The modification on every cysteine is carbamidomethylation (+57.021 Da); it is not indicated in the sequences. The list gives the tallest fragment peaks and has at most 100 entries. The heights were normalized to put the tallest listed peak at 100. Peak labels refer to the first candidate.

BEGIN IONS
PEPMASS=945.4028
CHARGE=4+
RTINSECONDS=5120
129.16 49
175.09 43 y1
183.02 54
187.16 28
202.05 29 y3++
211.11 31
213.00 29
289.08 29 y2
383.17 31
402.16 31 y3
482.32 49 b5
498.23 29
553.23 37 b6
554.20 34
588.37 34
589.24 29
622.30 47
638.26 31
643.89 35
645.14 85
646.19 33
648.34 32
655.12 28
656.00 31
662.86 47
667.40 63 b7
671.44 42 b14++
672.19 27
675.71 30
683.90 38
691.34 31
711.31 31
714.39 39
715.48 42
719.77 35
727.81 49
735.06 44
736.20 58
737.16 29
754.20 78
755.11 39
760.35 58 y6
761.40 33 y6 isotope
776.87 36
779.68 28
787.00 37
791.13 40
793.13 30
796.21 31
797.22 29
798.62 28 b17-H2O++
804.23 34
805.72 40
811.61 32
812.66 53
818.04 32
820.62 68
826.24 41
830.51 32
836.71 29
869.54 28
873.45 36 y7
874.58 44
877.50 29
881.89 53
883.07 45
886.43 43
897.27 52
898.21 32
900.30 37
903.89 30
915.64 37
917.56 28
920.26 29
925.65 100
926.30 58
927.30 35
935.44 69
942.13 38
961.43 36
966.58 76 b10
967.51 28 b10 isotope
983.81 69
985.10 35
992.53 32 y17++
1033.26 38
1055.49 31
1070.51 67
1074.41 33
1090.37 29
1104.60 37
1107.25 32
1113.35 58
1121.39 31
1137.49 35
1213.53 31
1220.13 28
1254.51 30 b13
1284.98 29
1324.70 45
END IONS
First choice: AEGSHANSPDSSNSNGTT[+79.9663]PIS[+79.9663]TKDSSSQLDNELNR at M+1
Match confidence: very weak, 10%
Lower-ranked matches: AEGSHANSPDSSNSNGT[+79.9663]T[+79.9663]PISTKDSSSQLDNELNR at M+1 - very weak, 5%; AEGSHANSPDSSNSNGTTPISTKDSS[+79.9663]S[+79.9663]QLDNELNR at M+1 - very weak, 5%; AEGSHANSPDSSNS[+79.9663]NGTT[+79.9663]PISTKDSSSQLDNELNR at M+1 - very weak, 5%
Neutral mass: 3777.582 Da (M+1 peak)

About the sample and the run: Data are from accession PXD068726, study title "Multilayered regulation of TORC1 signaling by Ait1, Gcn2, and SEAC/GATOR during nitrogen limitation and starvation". The analysed material came from Saccharomyces cerevisiae. Digestion: trypsin. MS used: Orbitrap Fusion Lumos. The fragment scans are low resolution (about ±0.5 m/z).